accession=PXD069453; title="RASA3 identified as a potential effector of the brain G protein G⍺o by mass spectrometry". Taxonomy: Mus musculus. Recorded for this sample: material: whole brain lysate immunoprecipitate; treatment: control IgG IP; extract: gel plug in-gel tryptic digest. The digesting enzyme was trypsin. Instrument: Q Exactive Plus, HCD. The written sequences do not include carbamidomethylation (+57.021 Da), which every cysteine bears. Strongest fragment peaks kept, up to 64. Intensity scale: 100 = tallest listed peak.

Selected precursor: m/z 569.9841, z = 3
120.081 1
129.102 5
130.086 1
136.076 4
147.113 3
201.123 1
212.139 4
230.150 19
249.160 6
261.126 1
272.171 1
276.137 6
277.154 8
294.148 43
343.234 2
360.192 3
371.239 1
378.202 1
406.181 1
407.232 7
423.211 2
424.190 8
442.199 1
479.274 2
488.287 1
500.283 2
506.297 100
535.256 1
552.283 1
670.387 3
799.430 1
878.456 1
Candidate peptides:
* EVSRPIVGAEGLEVPR	90%
Modified residues: none | Chemical formula: C74H126N22O24 | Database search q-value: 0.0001
Labelled peaks:
- y2, 272.171
- y3, 371.239
- y4, 500.283
- y6, 670.387
- y7, 799.430
- a2, 201.123